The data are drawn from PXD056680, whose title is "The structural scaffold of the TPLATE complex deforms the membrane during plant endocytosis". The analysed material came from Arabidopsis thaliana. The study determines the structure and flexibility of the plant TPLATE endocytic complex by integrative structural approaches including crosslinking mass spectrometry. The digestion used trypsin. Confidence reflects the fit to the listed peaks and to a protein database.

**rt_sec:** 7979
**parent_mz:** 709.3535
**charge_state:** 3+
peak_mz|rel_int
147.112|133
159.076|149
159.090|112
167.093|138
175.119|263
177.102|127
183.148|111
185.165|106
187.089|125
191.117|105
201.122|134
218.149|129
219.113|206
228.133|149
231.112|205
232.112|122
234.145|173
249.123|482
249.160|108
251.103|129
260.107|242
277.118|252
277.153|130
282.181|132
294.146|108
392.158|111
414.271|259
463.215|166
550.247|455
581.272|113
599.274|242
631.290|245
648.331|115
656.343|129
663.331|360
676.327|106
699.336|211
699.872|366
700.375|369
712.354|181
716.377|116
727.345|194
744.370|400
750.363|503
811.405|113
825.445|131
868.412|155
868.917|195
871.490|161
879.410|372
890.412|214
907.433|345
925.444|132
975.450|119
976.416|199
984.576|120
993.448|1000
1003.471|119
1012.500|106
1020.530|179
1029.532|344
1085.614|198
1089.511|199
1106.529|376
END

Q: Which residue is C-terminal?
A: K (lysine).

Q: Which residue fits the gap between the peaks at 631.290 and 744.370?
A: Peak-to-peak difference 113.080; matches leucine or isoleucine (L/I), residue mass 113.084.

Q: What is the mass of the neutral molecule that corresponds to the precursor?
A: Neutral mass = 3 × (m/z − 1.00728) = 2125.039 Da.

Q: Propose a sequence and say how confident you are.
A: VC(cam)LSNGIYLLNESLSNDSK (near certain)

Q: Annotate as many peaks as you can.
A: 993.448 [y9], 750.363 [y7], 550.247 [y5], 744.370 [b7], 1106.529 [y10], 879.410 [y8], 663.331 [y6], 907.433 [b8], 631.290 [b6], 260.107 [b2], 890.412 [b8-17], 1089.511 [y10-17], 976.416 [y9-17], 868.917 [y16-17(2+)], 727.345 [b7-17], 1020.530 [b9], 234.145 [y2], 463.215 [y4], 228.133 [int(LN)], 201.122 [int(LS)], 147.112 [y1], 277.153 [int(IY)], 232.112 [y4(2+)], 716.377 [a7], 249.160 [int(IY-28)], 676.327 [y18(3+)]